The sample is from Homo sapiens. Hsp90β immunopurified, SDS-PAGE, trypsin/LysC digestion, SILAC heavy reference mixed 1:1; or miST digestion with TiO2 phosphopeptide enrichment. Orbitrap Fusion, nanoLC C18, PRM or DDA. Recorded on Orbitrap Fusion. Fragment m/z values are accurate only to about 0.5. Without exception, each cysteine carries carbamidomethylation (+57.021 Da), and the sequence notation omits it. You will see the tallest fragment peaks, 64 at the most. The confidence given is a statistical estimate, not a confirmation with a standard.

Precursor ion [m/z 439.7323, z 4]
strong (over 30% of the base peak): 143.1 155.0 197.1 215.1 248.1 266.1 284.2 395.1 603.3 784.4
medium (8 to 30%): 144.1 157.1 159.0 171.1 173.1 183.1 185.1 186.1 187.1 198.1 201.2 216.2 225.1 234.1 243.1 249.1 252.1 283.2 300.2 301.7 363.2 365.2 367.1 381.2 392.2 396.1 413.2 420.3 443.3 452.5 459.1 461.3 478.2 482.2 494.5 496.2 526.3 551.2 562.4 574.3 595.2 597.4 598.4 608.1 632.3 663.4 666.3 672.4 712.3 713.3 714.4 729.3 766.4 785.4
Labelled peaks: 155.0 -> y1 +K(+8.01); 284.2 -> y2 +E; 526.3 -> y4 +IE; 597.4 -> y5 +A; 712.3 -> y6 +D; 482.2 -> y8^2 +DK(+8.01); 608.1 -> y10^2 +K(+8.01)D; 243.1 -> b2 +EL; 300.2 -> b3 +G; 266.1 -> y2-H2O; 225.1 -> b2-H2O; 215.1 -> a2; 413.2 -> y3 or b4; 672.4 -> y11^2 or b12^2; 713.3 -> y6 M+1
Match: ELGLEK(+8.01)DDK(+8.01)DAIEEK(+8.01)
P(correct): 0.99
Modified residues: a heavy SILAC label on K6, a heavy SILAC label on K9 and a heavy SILAC label on K15
Chemical formula: C55[13C]18H122N12[15N]6O30
Calculated monoisotopic mass: 1754.9000 Da
Mass error: +0.0 ppm
Protein: Lon protease homolog, mitochondrial (LONP1, P36776)
Location: 406-420